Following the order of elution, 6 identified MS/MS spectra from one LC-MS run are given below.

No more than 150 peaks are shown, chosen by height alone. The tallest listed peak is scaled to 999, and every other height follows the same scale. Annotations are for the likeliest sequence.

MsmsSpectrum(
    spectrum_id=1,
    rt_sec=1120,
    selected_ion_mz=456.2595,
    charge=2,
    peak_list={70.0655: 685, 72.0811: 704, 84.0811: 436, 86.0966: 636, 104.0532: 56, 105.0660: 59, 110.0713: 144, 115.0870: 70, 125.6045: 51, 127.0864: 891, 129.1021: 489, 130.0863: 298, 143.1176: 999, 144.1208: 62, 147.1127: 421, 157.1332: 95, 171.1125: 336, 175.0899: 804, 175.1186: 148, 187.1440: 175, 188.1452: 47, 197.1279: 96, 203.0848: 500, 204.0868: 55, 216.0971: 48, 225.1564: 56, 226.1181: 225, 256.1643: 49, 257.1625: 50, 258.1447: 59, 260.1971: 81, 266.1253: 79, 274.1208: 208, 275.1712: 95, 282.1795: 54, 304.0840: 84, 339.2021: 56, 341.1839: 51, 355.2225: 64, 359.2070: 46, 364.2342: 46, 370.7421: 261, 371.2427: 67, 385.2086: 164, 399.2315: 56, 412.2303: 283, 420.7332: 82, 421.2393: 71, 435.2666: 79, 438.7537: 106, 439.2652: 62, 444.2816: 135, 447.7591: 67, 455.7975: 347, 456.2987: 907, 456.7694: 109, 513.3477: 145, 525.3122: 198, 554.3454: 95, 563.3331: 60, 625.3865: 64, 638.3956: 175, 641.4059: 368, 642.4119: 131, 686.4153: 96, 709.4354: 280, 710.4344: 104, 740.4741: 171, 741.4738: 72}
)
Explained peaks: y1+ +K (147.1127) | y2+ +Q (275.1712) | y3+ +H (412.2303) | y4+ +I (525.3122) | y5+ +L (638.3956) | y6+ +A (709.4354) | y6++ (355.2225) | b2+ +AM (203.0848) | b3+ +A (274.1208) | y1-H2O+ (129.1021) | y1-NH3+ (130.0863) | y2-H2O+ (257.1625) | y2-NH3+ (258.1447) | a2+ (175.0899) | internal-LIH (364.2342) | imm. K-NH3 (84.0811) | imm. L/I (86.0966) | imm. M (104.0532) | imm. H (110.0713) | b2+ isotope (204.0868) | y6+ isotope (710.4344)
Candidate peptides: {"AMALIHQK": "firm"}
Precursor error: -1.5 ppm

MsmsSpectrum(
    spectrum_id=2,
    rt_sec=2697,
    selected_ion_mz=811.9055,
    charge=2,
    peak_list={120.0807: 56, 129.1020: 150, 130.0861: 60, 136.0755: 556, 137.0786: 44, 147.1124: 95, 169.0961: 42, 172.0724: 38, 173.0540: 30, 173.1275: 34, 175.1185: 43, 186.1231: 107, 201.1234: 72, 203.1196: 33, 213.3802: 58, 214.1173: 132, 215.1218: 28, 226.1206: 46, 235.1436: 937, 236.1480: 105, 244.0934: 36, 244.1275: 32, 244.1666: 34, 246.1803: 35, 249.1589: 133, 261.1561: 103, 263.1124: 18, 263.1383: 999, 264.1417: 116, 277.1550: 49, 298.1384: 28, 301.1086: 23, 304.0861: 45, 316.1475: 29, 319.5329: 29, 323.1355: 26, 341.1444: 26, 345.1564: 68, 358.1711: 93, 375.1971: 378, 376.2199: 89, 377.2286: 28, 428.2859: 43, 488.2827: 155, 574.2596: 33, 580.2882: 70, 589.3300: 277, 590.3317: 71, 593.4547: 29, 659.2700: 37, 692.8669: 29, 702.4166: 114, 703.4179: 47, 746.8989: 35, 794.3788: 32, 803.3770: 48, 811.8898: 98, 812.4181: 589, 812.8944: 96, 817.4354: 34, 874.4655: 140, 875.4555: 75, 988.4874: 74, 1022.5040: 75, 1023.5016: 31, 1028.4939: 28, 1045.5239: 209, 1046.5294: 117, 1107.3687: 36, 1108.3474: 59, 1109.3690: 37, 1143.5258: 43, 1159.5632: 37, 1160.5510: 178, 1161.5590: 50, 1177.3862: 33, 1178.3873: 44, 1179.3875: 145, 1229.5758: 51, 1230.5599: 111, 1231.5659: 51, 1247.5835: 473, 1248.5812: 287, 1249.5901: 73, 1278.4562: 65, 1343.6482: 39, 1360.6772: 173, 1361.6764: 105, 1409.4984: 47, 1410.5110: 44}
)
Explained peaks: y1+ +K (147.1124) | y2+ +N (261.1561) | y3+ +N (375.1971) | y4+ +I (488.2827) | y5+ +T (589.3300) | y6+ +I (702.4166) | y7+ +D (817.4354) | y8+ +G (874.4655) | y10+ +GN (1045.5239) | y11+ +D (1160.5510) | y12+ +S (1247.5835) | y13+ +L (1360.6772) | b2+ +VY (263.1383) | b3+ +L (376.2199) | y1-H2O+ (129.1020) | y1-NH3+ (130.0861) | y2-NH3+ (244.1275) | y3-NH3+ (358.1711) | y10-NH3+ (1028.4939) | y11-NH3+ (1143.5258) | y12-H2O+ (1229.5758) | y12-NH3+ (1230.5599) | y13-NH3+ (1343.6482) | a2+ (235.1436) | p-NH3++ (803.3770) | internal-GN (172.0724) | internal-DG (173.0540) | internal-LS-CO (173.1275) | internal-LS (201.1234) | internal-YL-CO (249.1589) | internal-YL (277.1550) | internal-LSD-H2O (298.1384) | internal-LSD (316.1475) | imm. Y (136.0755) | imm. Y isotope (137.0786) | a2+ isotope (236.1480) | b2+ isotope (264.1417) | y5+ isotope (590.3317) | y6+ isotope (703.4179) | y10+ isotope (1046.5294) | y11+ isotope (1161.5590) | y12-NH3+ isotope (1231.5659) | y12+ isotope (1248.5812) | y12+ 2nd isotope (1249.5901) | y13+ isotope (1361.6764)
Candidate peptides: {"VYLSDGNGDITINNK": "firm"}
Precursor error: +1.0 ppm

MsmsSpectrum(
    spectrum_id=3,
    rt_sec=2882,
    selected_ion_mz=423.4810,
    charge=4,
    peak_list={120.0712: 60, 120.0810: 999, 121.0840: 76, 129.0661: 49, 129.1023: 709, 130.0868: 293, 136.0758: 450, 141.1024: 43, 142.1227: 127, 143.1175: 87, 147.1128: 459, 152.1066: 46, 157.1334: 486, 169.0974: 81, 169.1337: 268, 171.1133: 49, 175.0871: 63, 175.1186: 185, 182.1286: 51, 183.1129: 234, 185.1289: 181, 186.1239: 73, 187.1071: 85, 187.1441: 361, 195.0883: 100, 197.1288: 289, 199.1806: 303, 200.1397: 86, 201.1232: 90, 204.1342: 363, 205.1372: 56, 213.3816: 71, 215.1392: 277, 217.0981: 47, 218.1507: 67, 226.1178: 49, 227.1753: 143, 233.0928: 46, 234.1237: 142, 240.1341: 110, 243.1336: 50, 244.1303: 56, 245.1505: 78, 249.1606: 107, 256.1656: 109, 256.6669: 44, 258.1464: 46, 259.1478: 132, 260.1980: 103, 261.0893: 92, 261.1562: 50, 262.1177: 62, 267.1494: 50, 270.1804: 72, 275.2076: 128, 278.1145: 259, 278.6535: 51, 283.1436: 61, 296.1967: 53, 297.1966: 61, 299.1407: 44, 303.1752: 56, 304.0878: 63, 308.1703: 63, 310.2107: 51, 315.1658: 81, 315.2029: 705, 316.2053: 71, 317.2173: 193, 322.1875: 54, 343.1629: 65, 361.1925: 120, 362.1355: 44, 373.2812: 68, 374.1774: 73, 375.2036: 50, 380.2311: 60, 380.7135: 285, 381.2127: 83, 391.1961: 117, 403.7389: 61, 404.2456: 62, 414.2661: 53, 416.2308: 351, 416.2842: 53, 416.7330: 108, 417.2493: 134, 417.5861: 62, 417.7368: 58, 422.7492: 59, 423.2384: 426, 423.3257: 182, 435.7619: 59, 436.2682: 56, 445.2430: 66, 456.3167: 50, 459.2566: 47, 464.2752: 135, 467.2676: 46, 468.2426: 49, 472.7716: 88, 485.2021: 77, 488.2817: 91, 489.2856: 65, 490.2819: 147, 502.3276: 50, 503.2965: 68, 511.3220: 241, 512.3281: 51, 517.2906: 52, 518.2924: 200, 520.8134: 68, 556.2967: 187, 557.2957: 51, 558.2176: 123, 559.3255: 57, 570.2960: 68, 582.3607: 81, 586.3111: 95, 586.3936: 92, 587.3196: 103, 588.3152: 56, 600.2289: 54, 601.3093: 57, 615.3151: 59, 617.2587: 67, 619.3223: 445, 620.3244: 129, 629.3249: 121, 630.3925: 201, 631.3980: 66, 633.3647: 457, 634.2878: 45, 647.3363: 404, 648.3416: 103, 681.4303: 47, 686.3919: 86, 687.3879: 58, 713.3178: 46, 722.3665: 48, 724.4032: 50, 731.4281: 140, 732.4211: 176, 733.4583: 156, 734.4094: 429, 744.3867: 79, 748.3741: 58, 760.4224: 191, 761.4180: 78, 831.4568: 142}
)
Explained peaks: y1+ +K (147.1128) | y2+ +K (275.2076) | y3+ +E (404.2456) | y4+ +N (518.2924) | y5+ +E (647.3363) | y6+ +L (760.4224) | y6++ (380.7135) | y7+ +A (831.4568) | y7++ (416.2308) | y8++ +L (472.7716) | b2+ +NF (262.1177) | b5+ +EKD (634.2878) | y1-H2O+ (129.1023) | y1-NH3+ (130.0868) | y5-H2O+ (629.3249) | y5-H2O++ (315.1658) | b5-NH3+ (617.2587) | a2+ (234.1237) | imm. F (120.0810) | imm. F isotope (121.0840) | y6++ isotope (381.2127) | y7++ isotope (416.7330) | y5+ isotope (648.3416)
Candidate peptides: {"NFEKDILALENEKK": "firm"}
Precursor error: +0.7 ppm

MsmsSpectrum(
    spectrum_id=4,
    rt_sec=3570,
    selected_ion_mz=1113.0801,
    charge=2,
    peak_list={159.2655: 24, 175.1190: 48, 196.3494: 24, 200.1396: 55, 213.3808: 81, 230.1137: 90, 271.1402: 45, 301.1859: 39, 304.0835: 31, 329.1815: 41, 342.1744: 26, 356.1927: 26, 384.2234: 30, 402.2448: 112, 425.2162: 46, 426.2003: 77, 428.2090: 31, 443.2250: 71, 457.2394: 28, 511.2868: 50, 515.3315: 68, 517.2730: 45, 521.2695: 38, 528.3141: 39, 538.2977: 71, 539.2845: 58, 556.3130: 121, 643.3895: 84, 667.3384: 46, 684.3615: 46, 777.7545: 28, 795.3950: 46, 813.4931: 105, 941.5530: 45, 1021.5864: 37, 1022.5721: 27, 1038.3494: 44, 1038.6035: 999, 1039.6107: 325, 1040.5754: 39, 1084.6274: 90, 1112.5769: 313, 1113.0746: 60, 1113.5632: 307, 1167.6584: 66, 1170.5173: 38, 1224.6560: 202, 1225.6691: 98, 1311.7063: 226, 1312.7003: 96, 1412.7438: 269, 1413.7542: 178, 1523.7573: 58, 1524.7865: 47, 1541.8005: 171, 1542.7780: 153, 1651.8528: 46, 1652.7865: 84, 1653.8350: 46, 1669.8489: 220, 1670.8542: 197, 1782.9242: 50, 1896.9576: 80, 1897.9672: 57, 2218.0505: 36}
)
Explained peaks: y1+ +R (175.1190) | y3+ +NI (402.2448) | y4+ +I (515.3315) | y5+ +Q (643.3895) | y7+ +GI (813.4931) | y9+ +GA (941.5530) | y10+ +P (1038.6035) | y11+ +E (1167.6584) | y12+ +G (1224.6560) | y13+ +S (1311.7063) | y14+ +T (1412.7438) | y15+ +E (1541.8005) | y16+ +Q (1669.8489) | y17+ +I (1782.9242) | y18+ +N (1896.9576) | b3+ +TAG (230.1137) | b4+ +V (329.1815) | b5+ +N (443.2250) | b6+ +I (556.3130) | b7+ +Q (684.3615) | y10-NH3+ (1021.5864) | y15-H2O+ (1523.7573) | y15-NH3+ (1524.7865) | y16-H2O+ (1651.8528) | b5-H2O+ (425.2162) | b5-NH3+ (426.2003) | b6-H2O+ (538.2977) | b6-NH3+ (539.2845) | b7-NH3+ (667.3384) | b8-H2O+ (795.3950) | b12-NH3+ (1170.5173) | a4+ (301.1859) | a6+ (528.3141) | p++ (1113.0746) | internal-GVN (271.1402) | internal-AGVN (342.1744) | internal-NIQ (356.1927) | internal-GVNI (384.2234) | y10+ isotope (1039.6107) | y12+ isotope (1225.6691) | y13+ isotope (1312.7003) | y14+ isotope (1413.7542) | y16+ isotope (1670.8542) | y18+ isotope (1897.9672)
Candidate peptides: {"TAGVNIQETSGEPGAGIQINIR": "firm"}
Precursor error: +0.4 ppm

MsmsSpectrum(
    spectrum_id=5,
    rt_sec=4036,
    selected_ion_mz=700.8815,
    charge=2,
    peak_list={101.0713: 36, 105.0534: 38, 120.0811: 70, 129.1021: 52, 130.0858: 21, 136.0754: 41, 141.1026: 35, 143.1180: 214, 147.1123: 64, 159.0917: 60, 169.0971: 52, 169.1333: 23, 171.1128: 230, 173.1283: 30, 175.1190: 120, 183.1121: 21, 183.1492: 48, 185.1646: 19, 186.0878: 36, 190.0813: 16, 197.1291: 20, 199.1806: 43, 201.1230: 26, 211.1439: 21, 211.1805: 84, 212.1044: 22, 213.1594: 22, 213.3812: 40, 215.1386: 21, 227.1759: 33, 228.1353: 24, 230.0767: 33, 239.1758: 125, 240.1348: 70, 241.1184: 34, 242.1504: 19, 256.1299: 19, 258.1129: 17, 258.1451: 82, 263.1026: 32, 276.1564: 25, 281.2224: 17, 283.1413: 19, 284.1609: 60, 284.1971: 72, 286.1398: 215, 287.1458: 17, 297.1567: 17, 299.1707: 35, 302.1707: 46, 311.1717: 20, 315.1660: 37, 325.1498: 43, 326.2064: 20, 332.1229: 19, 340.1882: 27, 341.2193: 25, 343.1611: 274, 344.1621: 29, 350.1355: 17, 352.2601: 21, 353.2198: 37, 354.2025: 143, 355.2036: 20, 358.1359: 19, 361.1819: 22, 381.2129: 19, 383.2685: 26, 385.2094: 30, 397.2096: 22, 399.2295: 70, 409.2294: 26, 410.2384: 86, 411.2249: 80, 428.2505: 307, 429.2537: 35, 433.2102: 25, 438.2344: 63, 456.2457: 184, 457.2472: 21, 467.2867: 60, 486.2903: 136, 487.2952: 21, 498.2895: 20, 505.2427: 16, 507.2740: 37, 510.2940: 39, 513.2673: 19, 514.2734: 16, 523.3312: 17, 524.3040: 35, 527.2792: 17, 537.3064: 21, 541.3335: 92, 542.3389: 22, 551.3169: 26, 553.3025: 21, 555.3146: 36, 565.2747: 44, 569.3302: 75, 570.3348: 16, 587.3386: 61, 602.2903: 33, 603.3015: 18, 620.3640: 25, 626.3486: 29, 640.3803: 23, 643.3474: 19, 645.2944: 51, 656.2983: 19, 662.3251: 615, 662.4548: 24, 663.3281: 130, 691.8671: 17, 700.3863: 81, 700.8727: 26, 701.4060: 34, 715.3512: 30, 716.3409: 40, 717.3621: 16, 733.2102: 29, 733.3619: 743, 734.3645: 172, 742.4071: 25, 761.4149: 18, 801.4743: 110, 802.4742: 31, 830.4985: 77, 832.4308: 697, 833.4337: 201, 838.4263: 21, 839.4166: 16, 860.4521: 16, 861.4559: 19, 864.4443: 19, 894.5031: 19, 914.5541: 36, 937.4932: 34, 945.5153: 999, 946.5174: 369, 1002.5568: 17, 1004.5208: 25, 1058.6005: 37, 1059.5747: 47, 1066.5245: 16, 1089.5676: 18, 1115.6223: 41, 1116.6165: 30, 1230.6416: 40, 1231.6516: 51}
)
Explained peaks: y1+ +R (175.1190) | y3+ +GE (361.1819) | y5+ +GF (565.2747) | y6+ +P (662.3251) | y7+ +A (733.3619) | y8+ +V (832.4308) | y9+ +L (945.5153) | y10+ +I (1058.6005) | y11+ +G (1115.6223) | y12+ +D (1230.6416) | b2+ +GL (171.1128) | b3+ +D (286.1398) | b4+ +G (343.1611) | b5+ +I (456.2457) | b6+ +L (569.3302) | y6-NH3+ (645.2944) | y7-H2O+ (715.3512) | y7-NH3+ (716.3409) | b4-H2O+ (325.1498) | b5-H2O+ (438.2344) | b6-H2O+ (551.3169) | a2+ (143.1180) | a3+ (258.1451) | a4+ (315.1660) | a5+ (428.2505) | a6+ (541.3335) | internal-AP-CO (141.1026) | internal-AP (169.0971) | internal-LV-CO (185.1646) | internal-IL-CO (199.1806) | internal-LV (213.1594) | internal-IL (227.1759) | internal-GIL (284.1971) | internal-GILV (383.2685) | imm. F (120.0811) | b3+ isotope (287.1458) | b4+ isotope (344.1621) | a5+ isotope (429.2537) | b5+ isotope (457.2472) | a6+ isotope (542.3389) | b6+ isotope (570.3348) | y6+ isotope (663.3281) | y7+ isotope (734.3645) | y8+ isotope (833.4337) | y9+ isotope (946.5174) | y11+ isotope (1116.6165) | y12+ isotope (1231.6516)
Candidate peptides: {"GLDGILVAPGFGER": "firm"}
Precursor error: +1.8 ppm
Further peaks fit a co-eluting peptide: TSLMVGIQDNQITLTPIEK (3+), giving y1+ (147.1123) | y2+ (276.1564) | b3+ (302.1707) | b4+ (433.2102) | y4+ (486.2903) | y5+ (587.3386) | y7+ (801.4743) | y8+ (914.5541)

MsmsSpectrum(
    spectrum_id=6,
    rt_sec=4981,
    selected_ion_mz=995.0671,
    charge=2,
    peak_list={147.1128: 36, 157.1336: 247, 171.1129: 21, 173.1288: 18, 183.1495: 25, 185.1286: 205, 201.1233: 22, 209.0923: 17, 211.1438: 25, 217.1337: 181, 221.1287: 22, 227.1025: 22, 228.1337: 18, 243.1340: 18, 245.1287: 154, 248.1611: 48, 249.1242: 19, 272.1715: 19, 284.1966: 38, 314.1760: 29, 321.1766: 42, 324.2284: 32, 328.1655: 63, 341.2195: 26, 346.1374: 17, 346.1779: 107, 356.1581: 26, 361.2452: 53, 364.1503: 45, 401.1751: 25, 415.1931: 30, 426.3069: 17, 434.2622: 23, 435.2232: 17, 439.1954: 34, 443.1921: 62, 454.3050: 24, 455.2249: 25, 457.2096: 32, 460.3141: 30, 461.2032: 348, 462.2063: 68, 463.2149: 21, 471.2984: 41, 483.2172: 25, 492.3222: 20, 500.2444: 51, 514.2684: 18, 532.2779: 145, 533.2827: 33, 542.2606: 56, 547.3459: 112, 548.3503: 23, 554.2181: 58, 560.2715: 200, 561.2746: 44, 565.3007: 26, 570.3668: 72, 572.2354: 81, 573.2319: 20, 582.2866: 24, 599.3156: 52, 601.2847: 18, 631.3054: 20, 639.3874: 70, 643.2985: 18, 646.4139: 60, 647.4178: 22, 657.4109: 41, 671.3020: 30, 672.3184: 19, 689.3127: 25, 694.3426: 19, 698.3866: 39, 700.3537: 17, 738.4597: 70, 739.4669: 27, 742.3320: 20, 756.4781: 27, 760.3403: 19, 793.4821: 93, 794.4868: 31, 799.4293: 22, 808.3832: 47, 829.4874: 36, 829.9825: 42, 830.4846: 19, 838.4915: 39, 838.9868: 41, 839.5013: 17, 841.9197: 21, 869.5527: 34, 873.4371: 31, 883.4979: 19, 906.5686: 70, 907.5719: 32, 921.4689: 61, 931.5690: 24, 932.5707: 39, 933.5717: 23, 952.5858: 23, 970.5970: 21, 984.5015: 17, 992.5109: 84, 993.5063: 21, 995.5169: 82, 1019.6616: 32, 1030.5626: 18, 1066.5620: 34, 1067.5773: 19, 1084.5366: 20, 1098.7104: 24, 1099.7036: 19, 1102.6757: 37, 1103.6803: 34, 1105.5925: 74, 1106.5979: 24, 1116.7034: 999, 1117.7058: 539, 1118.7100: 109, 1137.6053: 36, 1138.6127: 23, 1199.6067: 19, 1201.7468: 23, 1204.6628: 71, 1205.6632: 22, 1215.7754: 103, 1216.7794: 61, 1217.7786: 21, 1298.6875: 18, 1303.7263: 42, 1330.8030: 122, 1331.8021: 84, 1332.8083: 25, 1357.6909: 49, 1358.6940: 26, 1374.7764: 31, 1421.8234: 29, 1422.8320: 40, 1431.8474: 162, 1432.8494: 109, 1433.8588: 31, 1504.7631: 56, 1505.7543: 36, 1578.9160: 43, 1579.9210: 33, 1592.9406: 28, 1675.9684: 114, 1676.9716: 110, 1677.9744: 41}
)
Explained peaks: y1+ +K (147.1128) | y2+ +T (248.1611) | y3+ +L (361.2452) | y4+ +V (460.3141) | y5+ +S (547.3459) | y6+ +V (646.4139) | y7+ +F (793.4821) | y8+ +L (906.5686) | y10+ +PI (1116.7034) | y11+ +V (1215.7754) | y12+ +D (1330.8030) | y13+ +T (1431.8474) | y14+ +F (1578.9160) | y15+ +P (1675.9684) | y15++ (838.4915) | b2+ +AI (185.1286) | b8+ (873.4371) | y15-H2O++ (829.4874) | y15-NH3++ (829.9825) | a2+ (157.1336) | internal-PI-CO (183.1495) | internal-EP-H2O (209.0923) | internal-PI (211.1438) | internal-PF-CO (217.1337) | internal-FT-CO (221.1287) | internal-EP (227.1025) | internal-IE (243.1340) | internal-PF (245.1287) | internal-FT (249.1242) | internal-PIL (324.2284) | internal-PFT-H2O (328.1655) | internal-FTD-H2O (346.1374) | internal-PFT (346.1779) | internal-FTD (364.1503) | internal-PFTD (461.2032) | internal-PILF (471.2984) | internal-PFTDV (560.2715) | internal-PILFV (570.3668) | internal-PFTD isotope (462.2063) | y5+ isotope (548.3503) | internal-PFTDV isotope (561.2746) | y6+ isotope (647.4178) | y7+ isotope (794.4868) | y15-NH3++ isotope (830.4846) | y15++ isotope (838.9868) | y8+ isotope (907.5719) | y10+ isotope (1117.7058) | y10+ 2nd isotope (1118.7100) | y11+ isotope (1216.7794) | y11+ 2nd isotope (1217.7786) | y12+ isotope (1331.8021) | y12+ 2nd isotope (1332.8083) | y13+ isotope (1432.8494) | y13+ 2nd isotope (1433.8588) | y14+ isotope (1579.9210) | y15+ isotope (1676.9716) | y15+ 2nd isotope (1677.9744)
Candidate peptides: {"AIEPFTDVPILFVSVLTK": "firm"}
Precursor error: -1.9 ppm

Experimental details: Origin (species): Maribacter sp. MAR_2009_72. Cells pelleted, bead-beating lysis, short SDS-PAGE run, in-gel trypsin digestion, C18 desalting; EASY-nLC 1200 with self-packed C18 column, 85 min gradient, Q Exactive HF data-dependent top 15 acquisition, label-free quantification. Experimental condition: strain: MAR_2009_72 (DSM 29384); material: cells; medium: HaHa_100V with 0.3 g/L casamino acids; treatment: galactose; dose: 2 g/L; time: harvest at OD600 0.25. Proteolytic enzyme: trypsin. Instrument = Q Exactive HF; fragmentation = HCD.